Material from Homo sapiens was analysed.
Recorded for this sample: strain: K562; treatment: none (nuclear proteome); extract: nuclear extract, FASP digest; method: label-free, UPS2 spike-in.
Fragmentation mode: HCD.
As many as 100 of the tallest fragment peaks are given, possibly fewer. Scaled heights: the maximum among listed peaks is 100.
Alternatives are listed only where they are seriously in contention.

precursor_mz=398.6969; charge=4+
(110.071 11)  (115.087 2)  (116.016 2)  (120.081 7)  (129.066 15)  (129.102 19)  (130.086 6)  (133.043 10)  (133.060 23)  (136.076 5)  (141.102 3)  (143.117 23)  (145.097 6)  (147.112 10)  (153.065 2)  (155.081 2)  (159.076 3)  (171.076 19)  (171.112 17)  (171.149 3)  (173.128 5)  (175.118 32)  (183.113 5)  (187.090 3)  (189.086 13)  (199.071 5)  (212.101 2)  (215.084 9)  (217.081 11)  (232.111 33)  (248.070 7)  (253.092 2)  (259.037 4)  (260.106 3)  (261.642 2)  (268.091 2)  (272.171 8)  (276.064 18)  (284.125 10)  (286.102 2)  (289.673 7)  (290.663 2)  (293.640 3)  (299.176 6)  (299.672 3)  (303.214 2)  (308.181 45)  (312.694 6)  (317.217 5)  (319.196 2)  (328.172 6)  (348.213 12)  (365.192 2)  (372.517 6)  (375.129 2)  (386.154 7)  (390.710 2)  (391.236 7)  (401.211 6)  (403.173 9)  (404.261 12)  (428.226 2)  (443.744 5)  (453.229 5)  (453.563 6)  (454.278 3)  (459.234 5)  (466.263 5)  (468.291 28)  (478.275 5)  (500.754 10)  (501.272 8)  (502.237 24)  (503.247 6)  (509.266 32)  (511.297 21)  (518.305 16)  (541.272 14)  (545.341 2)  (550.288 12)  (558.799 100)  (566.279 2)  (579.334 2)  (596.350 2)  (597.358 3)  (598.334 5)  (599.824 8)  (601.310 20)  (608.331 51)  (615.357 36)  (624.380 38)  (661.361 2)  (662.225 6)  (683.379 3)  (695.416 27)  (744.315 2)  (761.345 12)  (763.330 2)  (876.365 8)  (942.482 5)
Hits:
- TDC(+57.02)VVMRDPNTKR [0.99]
PTMs: carbamidomethylation on C3
Formula: C63H110N22O22S2
Calculated monoisotopic mass: 1590.7606 Da
Matched intensity: 41%
Backbone bonds with an ion: 10 of 12
Measured neutral mass: 1590.758 Da
Fragment ions:
  133.043 immonium C(cam)
  175.118 y1+
  189.086 a2+
  199.071 b2-H2O+
  217.081 b2+
  299.176 y5-H2O++
  299.672 y5-NH3++
  303.214 y2+
  308.181 y5++
  375.129 int. DC(+57.02)V
  403.173 int. MRD
  404.261 y3+
  443.744 y7++
  459.234 y11+++
  500.754 y8-NH3++
  501.272 y4-NH3+
  509.266 y8++
  518.305 y4+
  550.288 y9-NH3++
  558.799 y9++
  598.334 y5-NH3+
  599.824 y10-NH3++
  608.331 y10++
  615.357 y5+